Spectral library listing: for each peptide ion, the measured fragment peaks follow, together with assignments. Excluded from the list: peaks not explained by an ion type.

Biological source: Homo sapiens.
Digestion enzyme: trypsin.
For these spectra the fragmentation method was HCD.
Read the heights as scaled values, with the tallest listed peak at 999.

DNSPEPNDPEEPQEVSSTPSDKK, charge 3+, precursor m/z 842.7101
• 102.056;260 "immonium E"
• 129.103;875 "y1-H2O"
• 130.087;73 "y1-NH3"
• 147.113;213 "y1"
• 157.098;96 "int. SP-CO"
• 167.082;76 "int. SP-H2O"
• 185.056;165 "int. SD-H2O"
• 185.093;106 "int. SP"
• 187.108;38 "y3-NH3^2"
• 198.124;45 "int. PQ-CO"
• 199.108;290 "int. TP"
• 202.083;131 "a2"
• 203.067;40 "int. SD"
• 209.093;83 "int. PE-H2O"
• 212.067;137 "b2-H2O"
• 212.104;41 "int. PN"
• 213.051;114 "b2-NH3"
• 226.119;370 "int. PQ"
• 227.103;640 "int. PE"
• 230.078;999 "b2"
• 241.082;87 "int. EE-H2O"
• 244.130;143 "int. DK"
• 259.092;67 "int. EE"
• 275.209;424 "y2"
• 289.115;127 "a3"
• 296.125;100 "int. SPE-H2O"
• 299.099;93 "b3-H2O"
• 300.083;111 "b3-NH3"
• 314.135;186 "int. SPE"
• 317.110;363 "b3"
• 327.130;549 "int. PND"
• 355.162;346 "int. EPQ"
• 356.146;187 "int. PEE"
• 373.173;98 "int. SSTP"
• 397.136;88 "b4-NH3"
• 428.216;93 "int. PSDK"
• 454.231;122 "int. PQEV"
• 525.195;47 "b5-H2O"
• 543.206;93 "b5"
• 553.226;439 "int. PEPND"
• 574.321;516 "y5"
• 640.259;82 "b6"
• 651.831;486 "y12^2"
• 675.368;115 "y6"
• 682.268;333 "int. PNDPEE"
• 737.339;86 "y20^3"
• 762.405;165 "y7"
• 766.353;107 "y21^3"
• 829.401;521 "y15^2"
• 849.433;695 "y8"
• 886.914;100 "y16^2"
• 943.931;38 "y17^2"
• 948.502;278 "y9"
• 983.457;83 "y18-H2O^2"
• 983.957;119 "y18-NH3^2"
• 992.462;950 "y18^2"
• 1047.971;38 "y19-H2O^2"
• 1056.992;36 "y19^2"
• 1077.544;203 "y10"
• 1105.511;414 "y20^2"
• 1224.466;44 "b11"
• 1302.660;469 "y12"
• 1431.699;44 "y13"
• 1657.794;228 "y15"
Reliability: confident

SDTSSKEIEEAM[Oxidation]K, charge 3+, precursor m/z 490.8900
• 129.101;999 "y1-H2O"
• 130.085;205 "y1-NH3"
• 147.111;278 "y1"
• 175.070;511 "a2"
• 185.054;53 "b2-H2O"
• 203.064;650 "b2"
• 230.148;163 "y2-CH4SO"
• 286.101;81 "b3-H2O"
• 294.145;180 "y2"
• 301.184;184 "y3-CH4SO"
• 303.163;53 "int. SSK"
• 304.111;80 "b3"
• 365.181;319 "y3"
• 430.224;197 "y4-CH4SO"
• 432.203;79 "int. SSKE"
• 465.249;92 "y8-CH4SO^2"
• 476.212;134 "y4-H2O"
• 480.213;60 "b9-H2O^2"
• 494.222;303 "y4"
• 497.244;149 "y8^2"
• 508.761;107 "y9-CH4SO^2"
• 540.762;153 "y9^2"
• 552.277;141 "y10-CH4SO^2"
• 559.267;298 "y5-CH4SO"
• 584.276;181 "y10^2"
• 602.800;366 "y11-CH4SO^2"
• 605.254;143 "y5-H2O"
• 623.264;321 "y5"
• 625.798;70 "y11-H2O^2"
• 634.798;250 "y11^2"
• 660.318;53 "y12-CH4SO^2"
• 672.350;279 "y6-CH4SO"
• 683.310;88 "y12-H2O^2"
• 692.314;76 "y12^2"
• 717.297;145 "b7-H2O"
• 735.309;157 "b7"
• 736.346;287 "y6"
• 801.391;276 "y7-CH4SO"
• 847.373;69 "y7-H2O"
• 865.388;223 "y7"
• 929.490;66 "y8-CH4SO"
Reliability: confident

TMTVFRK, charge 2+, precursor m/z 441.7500
• 120.081;35 "immonium F"
• 129.103;49 "y1-H2O"
• 130.087;21 "y1-NH3"
• 147.113;38 "y1"
• 173.129;133 "int. TV-CO"
• 201.124;36 "int. TV"
• 205.101;549 "a2"
• 233.096;180 "b2"
• 303.214;19 "y2"
• 316.132;39 "b3-H2O"
• 316.698;59 "y5-H2O^2"
• 325.703;78 "y5^2"
• 334.144;41 "b3"
• 368.694;22 "b6^2"
• 382.218;36 "y6-H2O^2"
• 391.222;46 "y6^2"
• 432.743;105 "prec-H2O^2"
• 450.283;168 "y3"
• 504.292;52 "int. TVFR"
• 549.352;179 "y4"
• 632.387;23 "y5-H2O"
• 650.400;999 "y5"
• 736.377;22 "b6"
• 763.432;19 "y6-H2O"
• 781.440;61 "y6"
Reliability: confident